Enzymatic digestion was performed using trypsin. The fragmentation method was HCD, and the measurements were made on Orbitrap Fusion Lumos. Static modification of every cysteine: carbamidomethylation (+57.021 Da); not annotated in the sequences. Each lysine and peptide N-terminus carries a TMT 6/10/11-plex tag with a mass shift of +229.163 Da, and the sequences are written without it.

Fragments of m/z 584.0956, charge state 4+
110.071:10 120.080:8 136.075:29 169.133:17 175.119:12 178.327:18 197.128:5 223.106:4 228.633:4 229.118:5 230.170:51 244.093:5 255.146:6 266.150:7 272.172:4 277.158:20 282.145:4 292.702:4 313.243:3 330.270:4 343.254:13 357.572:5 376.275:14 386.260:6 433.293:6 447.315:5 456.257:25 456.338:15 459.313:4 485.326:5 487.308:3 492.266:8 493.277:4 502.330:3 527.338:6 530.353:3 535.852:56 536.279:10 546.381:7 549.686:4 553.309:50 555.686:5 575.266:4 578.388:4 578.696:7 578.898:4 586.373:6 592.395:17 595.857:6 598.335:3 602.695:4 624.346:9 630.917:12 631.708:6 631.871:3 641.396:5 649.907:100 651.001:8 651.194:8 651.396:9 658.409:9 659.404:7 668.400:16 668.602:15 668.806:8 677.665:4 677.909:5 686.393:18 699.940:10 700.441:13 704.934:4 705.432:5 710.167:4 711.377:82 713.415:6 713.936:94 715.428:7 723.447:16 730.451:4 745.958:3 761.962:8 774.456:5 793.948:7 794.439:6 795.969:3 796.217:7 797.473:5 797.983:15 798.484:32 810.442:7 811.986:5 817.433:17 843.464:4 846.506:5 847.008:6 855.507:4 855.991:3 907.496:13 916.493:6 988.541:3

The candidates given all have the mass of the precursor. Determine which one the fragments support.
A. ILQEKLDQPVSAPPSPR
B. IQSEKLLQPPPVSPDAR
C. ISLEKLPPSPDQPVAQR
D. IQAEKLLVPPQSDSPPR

A. Matches among the b and y ions: 17 for A, 3 for B, 2 for C and 5 for D.

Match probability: 99%
Peak assignments: 175.119 -> y(1)+; 272.172 -> y(2)+; 456.257 -> y(4)+; 228.633 -> y(4)++; 553.309 -> y(5)+; 277.158 -> y(5)++; 624.346 -> y(6)+; 711.377 -> y(7)+; 810.442 -> y(8)+; 907.496 -> y(9)+; 343.254 -> b(1)+; 456.338 -> b(2)+; 535.852 -> b(5)++; 592.395 -> b(6)++; 649.907 -> b(7)++; 713.936 -> b(8)++; 855.507 -> b(11)++; 255.146 -> y(2)-NH3+; 536.279 -> y(5)-NH3+; 527.338 -> b(5)-NH3++; 641.396 -> b(7)-NH3++; 704.934 -> b(8)-H2O++; 846.506 -> b(11)-H2O++; 169.133 -> internal-PV-CO; 197.128 -> internal-PV; 229.118 -> internal-LD; 244.093 -> internal-DQ; 266.150 -> internal-APP; 282.145 -> internal-PPS; 459.313 -> internal-EK-CO; 487.308 -> internal-EK; 586.373 -> internal-KLD; 230.170 -> intact tag; 705.432 -> b(8)-H2O++ iso1; 847.008 -> b(11)-H2O++ iso1